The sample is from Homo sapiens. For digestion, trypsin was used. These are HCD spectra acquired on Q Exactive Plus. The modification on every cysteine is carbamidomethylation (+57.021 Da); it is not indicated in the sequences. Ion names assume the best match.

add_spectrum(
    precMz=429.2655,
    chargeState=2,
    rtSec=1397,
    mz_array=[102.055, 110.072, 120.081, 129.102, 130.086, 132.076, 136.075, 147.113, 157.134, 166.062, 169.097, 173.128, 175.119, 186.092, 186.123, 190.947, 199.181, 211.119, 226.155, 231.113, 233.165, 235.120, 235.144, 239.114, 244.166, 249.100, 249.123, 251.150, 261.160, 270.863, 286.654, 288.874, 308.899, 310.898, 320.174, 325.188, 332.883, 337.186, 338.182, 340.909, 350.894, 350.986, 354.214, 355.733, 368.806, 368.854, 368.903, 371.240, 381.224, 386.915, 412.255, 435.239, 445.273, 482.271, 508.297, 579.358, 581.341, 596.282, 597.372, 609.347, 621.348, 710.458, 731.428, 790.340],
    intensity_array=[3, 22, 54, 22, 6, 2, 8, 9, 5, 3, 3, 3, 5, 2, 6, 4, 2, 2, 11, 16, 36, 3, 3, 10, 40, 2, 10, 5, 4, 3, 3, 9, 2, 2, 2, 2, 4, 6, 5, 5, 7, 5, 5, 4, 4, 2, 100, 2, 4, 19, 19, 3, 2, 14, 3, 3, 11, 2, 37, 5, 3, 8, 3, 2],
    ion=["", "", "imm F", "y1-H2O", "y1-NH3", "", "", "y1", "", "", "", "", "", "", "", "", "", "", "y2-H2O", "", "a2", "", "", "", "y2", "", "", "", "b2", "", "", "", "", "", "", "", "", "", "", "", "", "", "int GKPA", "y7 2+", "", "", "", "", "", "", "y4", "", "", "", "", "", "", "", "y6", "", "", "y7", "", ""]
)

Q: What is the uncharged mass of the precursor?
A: Multiplying (m/z − 1.00728) by 2 gives a neutral mass of 856.516 Da.

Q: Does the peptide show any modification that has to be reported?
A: No.

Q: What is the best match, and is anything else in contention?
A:
#1 FIGKPAPK: 0.98

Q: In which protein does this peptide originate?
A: Iron-responsive element-binding protein 2 (IREB2, P48200), residues 808 to 815.

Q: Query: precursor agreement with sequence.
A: The error is -0.7 ppm, given a calculated m/z of 429.2658.

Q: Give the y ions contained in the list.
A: y1, y2, y4, y6 and y7.

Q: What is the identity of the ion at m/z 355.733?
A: The peak at m/z 355.733 is y7 2+: the last 7 residues (IGKPAPK), charge 2+.